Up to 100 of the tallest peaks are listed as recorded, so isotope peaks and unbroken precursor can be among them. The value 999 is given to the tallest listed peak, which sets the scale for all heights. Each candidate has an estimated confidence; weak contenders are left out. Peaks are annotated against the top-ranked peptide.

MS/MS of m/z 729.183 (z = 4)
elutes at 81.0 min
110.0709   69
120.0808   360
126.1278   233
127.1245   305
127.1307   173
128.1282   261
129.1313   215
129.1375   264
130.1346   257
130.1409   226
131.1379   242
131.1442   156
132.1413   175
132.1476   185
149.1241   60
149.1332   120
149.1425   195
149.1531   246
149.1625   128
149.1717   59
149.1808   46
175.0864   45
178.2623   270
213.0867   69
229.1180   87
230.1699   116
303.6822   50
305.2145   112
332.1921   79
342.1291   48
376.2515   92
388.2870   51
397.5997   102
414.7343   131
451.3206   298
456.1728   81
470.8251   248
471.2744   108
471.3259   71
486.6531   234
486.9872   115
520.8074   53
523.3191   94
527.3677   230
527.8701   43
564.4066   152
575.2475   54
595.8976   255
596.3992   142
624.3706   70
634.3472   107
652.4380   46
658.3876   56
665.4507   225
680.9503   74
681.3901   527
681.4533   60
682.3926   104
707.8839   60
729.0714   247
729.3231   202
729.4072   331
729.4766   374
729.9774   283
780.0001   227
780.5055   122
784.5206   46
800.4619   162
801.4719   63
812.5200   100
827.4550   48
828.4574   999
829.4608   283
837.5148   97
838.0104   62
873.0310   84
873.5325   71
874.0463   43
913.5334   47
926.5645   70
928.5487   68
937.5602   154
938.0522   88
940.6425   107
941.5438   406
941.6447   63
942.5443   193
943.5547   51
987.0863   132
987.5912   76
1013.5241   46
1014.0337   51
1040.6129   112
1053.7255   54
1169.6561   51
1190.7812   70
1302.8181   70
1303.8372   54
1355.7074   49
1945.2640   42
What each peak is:
b_5	828.4574
b_4	681.3901
b_6	941.5438
F immonium	120.0808
tag reporter	127.1245
y_1	451.3206
b_5 isotope	829.4608
tag reporter	129.1375
tag reporter	128.1282
tag reporter	130.1346
y_5++	595.8976
y_3++	470.8251
tag reporter	131.1379
y_8+++	486.6531
tag reporter	126.1278
y_4++	527.3677
y_9++	780.0001
tag reporter	130.1409
tag reporter	129.1313
b_6 isotope	942.5443
tag reporter	132.1476
tag reporter	132.1413
tag reporter	127.1307
a_5	800.4619
tag reporter	131.1442
y_12++	937.5602
y_5++ isotope	596.3992
y_13++	987.0863
y_9++ isotope	780.5055
y_8+++ isotope	486.9872
cleaved tag	305.2145
b_7	1040.6129
y_3	940.6425
b_4 isotope	682.3926
y_5+++	397.5997
y_10++	837.5148
b_2	523.3191
b_1	376.2515
int. VE	229.1180
y_11++	873.0310
y_13++ isotope	987.5912
y_7++	680.9503
y_3++ isotope	471.3259
y_11++ isotope	873.5325
y_5	1190.7812
b_3	624.3706
H immonium	110.0709
y_12-H2O++	928.5487
a_5 isotope	801.4719
y_3 isotope	941.6447
y_10++ isotope	838.0104
y_7++ isotope	681.4533
y_13+++	658.3876
y_4	1053.7255
b_6 2nd isotope	943.5547
b_8	1169.6561
b_10	1355.7074
y_6++	652.4380
y_4++ isotope	527.8701
Sequence: [TMTpro]-AFTGFIVEADTPGIHIGK[TMTpro]K[TMTpro]
Probability correct: 99%
Modifications: a TMTpro tag on the N-terminus, a TMTpro tag on K18 and a TMTpro tag on K19
Theoretical neutral mass: 2912.6945 Da
Neutral mass: 2912.703 Da
Order not fixed by the main ion series: G17-K18

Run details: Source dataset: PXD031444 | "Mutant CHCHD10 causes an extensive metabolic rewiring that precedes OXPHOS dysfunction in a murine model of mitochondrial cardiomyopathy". The sample was sourced from Mus musculus. The sample: material: heart. For digestion, trypsin was used. Acquisition details: instrument Orbitrap Fusion Lumos, fragmentation HCD.